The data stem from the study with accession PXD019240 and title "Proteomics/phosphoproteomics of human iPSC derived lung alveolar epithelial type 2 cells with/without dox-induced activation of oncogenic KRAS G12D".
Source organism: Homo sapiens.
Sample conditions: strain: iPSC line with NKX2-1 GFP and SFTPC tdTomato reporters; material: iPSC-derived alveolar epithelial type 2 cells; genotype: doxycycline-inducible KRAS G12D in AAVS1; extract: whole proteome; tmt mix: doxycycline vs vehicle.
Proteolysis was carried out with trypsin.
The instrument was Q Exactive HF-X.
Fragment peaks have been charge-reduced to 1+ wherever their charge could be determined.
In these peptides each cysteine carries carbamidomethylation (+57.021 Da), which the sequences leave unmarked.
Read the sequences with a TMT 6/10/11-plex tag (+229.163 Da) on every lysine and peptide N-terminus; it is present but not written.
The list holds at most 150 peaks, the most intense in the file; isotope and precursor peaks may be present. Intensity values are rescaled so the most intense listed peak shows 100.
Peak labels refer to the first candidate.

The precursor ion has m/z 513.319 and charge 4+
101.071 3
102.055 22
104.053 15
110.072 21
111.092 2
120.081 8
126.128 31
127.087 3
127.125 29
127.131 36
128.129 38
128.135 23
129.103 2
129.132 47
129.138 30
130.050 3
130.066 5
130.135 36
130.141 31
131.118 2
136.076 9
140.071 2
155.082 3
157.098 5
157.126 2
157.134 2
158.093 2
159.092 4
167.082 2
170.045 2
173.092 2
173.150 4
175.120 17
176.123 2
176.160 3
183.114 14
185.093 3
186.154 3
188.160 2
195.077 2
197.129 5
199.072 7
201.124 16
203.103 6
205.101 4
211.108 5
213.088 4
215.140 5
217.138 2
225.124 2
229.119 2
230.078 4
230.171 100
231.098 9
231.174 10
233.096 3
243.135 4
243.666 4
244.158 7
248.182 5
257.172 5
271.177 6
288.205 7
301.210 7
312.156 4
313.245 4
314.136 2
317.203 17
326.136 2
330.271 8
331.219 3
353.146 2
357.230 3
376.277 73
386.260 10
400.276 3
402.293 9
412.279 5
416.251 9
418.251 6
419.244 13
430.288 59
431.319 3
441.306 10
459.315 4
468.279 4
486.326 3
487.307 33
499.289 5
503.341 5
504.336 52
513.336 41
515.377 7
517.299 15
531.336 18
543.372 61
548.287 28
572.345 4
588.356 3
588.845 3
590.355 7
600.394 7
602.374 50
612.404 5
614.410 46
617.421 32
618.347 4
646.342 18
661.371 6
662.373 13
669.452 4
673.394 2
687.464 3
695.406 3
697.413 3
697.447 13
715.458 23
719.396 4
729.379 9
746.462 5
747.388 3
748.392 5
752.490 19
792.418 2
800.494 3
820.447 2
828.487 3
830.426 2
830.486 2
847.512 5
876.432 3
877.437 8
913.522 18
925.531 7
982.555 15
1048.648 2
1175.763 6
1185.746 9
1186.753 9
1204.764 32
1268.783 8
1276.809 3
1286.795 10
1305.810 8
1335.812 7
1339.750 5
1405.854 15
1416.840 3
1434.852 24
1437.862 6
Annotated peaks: 101.071 = Imm-Q, 102.055 = Imm-E, 104.053 = Imm-M, 126.128 = reporter, 127.125 = reporter, 127.131 = reporter, 128.129 = reporter, 128.135 = reporter, 129.132 = reporter, 129.138 = reporter, 130.135 = reporter, 130.141 = reporter, 155.082 = AT-H2O internal, 173.092 = AT internal, 203.103 = TE-CO internal, 205.101 = TM-CO internal, 213.088 = TE-H2O internal, 215.140 = EL-CO internal, 225.124 = EL-H2O internal, 230.171 = tag ion, 231.098 = TE internal, 231.174 = tag ion 13C, 233.096 = TM internal, 243.135 = EL internal, 244.158 = y2-NH3²⁺, 317.203 = b1, 376.277 = y1, 402.293 = a2, 412.279 = b2-H2O, 430.288 = b2, 431.319 = KT-CO internal, 441.306 = KT-H2O internal, 459.315 = KT internal, 486.326 = y2-H2O, 487.307 = y2-NH3, 504.336 = y2, 515.377 = a3, 543.372 = b3, 572.345 = TMK-H2O internal, 588.356 = KTE internal, 590.355 = TMK internal, 600.394 = y3-NH3, 614.410 = b4, 617.421 = y3, 687.464 = a5, 697.447 = b5-H2O, 715.458 = b5, 719.396 = MKTE internal, 746.462 = y4, 828.487 = b6-H2O, 830.486 = y5-NH3, 847.512 = y5, 1185.746 = b7-H2O, 1186.753 = y6-H2O, 1204.764 = y6, 1286.795 = b8-H2O, 1335.812 = y7
Candidate: SLLATMKTELQK
Assignment confidence: firm, 99%
Modifications: only the fixed ones; Molecular formula: C83[13C]12H167N18[15N]3O25S; Theoretical neutral mass: 2049.2476 Da; Matched intensity: 61%; Protein: Desmoplakin (DSP, P15924); Residues: 823-834; Observed mass: 2049.247 Da; Order taken from the database: none